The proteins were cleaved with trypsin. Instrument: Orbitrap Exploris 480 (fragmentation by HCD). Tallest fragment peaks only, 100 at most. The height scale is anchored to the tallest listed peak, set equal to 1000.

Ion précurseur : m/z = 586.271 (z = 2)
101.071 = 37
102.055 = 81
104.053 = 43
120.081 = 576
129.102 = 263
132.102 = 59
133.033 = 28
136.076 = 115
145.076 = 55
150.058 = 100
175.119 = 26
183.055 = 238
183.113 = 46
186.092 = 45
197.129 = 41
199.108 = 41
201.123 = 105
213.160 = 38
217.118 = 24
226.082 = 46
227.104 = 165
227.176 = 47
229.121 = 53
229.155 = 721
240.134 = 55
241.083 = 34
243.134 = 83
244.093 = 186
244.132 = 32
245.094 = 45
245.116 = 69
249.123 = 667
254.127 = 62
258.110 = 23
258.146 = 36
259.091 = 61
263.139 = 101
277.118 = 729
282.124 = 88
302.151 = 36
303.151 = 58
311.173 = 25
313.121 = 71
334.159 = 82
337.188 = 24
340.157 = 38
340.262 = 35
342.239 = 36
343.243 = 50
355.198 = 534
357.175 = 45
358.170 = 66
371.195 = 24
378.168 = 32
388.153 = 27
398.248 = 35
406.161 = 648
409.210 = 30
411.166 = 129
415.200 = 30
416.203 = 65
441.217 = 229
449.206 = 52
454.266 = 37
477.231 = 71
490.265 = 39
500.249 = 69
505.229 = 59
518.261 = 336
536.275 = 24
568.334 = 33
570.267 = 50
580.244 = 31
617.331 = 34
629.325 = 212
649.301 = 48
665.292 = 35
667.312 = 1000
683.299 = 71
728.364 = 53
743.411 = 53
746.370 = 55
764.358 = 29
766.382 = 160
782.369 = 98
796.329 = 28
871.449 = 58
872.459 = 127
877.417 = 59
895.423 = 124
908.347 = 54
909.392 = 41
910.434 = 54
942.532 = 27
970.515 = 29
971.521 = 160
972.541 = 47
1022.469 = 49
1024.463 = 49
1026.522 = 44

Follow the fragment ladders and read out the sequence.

A neutral mass of 1170.527 Da follows from the precursor at m/z 586.271 with charge 2+.

y series read C-terminus first; origin at water plus a proton (19.018):
y1 150.058: +131.040 = M
y2 313.121: +163.063 = Y
y3 441.217: +128.096 = K
y5 667.312: +226.095 = tentatively E + P, order unknown
y6 766.382: +99.070 = V
y7 895.423: +129.041 = E
y8 1024.463: +129.040 = E
Between the last y ion and the whole peptide (MH+): 147.07 = F

Reading the b ions from the N-terminus, with a proton (1.007) as the start:
b2 277.118: +276.111 = tentatively E + F, order unknown
b3 406.161: +129.043 = E
b4 505.229: +99.068 = V

Combined: FEEV[226.095]KYM. These steps give only the mass of each gap.

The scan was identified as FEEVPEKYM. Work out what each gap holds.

- PE: calculated 226.095, observed 226.095
Its calculated mass is 1170.527 Da, and the precursor gives 1170.527.

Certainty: 0.99
Peak annotations: 150.058 -> y1 +M, 313.121 -> y2 +Y, 441.217 -> y3 +K, 667.312 -> y5 +PE, 334.159 -> y5++, 766.382 -> y6 +V, 895.423 -> y7 +E, 1024.463 -> y8 +E, 277.118 -> b2 +FE, 406.161 -> b3 +E, 505.229 -> b4 +V, 649.301 -> y5-H2O, 877.417 -> y7-H2O, 388.153 -> b3-H2O, 249.123 -> a2, 378.168 -> a3, 477.231 -> a4, 197.129 -> internal VP, 199.108 -> internal PE-CO, 227.104 -> internal PE, 240.134 -> internal EK-H2O, 241.083 -> internal EE-H2O, 258.146 -> internal EK, 259.091 -> internal EE, 337.188 -> internal PEK-H2O, 355.198 -> internal PEK, 454.266 -> internal VPEK, 518.261 -> internal PEKY, 102.055 -> imm E, 104.053 -> imm M, 120.081 -> imm F, 136.076 -> imm Y